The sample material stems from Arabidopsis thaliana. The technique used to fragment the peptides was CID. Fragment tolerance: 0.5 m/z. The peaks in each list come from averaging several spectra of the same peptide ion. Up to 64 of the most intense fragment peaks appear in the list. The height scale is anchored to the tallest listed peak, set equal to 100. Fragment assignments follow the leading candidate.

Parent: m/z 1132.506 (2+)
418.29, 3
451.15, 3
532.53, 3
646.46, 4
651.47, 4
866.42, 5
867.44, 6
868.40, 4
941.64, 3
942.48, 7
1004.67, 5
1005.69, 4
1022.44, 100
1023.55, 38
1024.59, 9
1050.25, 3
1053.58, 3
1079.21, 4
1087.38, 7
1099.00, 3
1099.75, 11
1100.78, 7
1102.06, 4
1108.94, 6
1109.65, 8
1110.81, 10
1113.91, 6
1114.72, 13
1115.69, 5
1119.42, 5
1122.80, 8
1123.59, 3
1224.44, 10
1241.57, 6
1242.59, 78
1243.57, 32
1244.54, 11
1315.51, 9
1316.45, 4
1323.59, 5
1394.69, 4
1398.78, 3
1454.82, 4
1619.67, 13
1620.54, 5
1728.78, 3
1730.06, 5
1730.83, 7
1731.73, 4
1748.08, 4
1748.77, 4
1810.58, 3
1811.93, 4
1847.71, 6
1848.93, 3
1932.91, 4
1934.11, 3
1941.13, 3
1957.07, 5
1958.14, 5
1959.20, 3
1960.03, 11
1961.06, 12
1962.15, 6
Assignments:
866.42  y7
1022.44  y9 +GV
1323.59  y11 +WN[Deamidated]
1730.83  y14 +C[Carbamidomethyl]C[Carbamidomethyl]S
941.64  b6
1242.59  b8 +WN[Deamidated]
1398.78  b10 +GV
1004.67  y9-18
1119.42  y10-18
1109.65  b7-18
1224.44  b8-18
1957.07  b15-18
1099.75  a7
1023.55  y9 13C
1243.57  b8 13C
1731.73  y14 13C
1958.14  b15-18 13C
Match: [iTRAQ8plex]-GTAC[Carbamidomethyl]C[Carbamidomethyl]SWN[Deamidated]GVTC[Carbamidomethyl]LTTDR - high, 90%
PTMs: an iTRAQ 8-plex tag on the N-terminus, carbamidomethylation on C4, carbamidomethylation on C5, deamidation on N8 and carbamidomethylation on C12
Calculated monoisotopic mass: 2262.9974 Da
Explained intensity: 55%
Backbone bonds with an ion: 4 of 16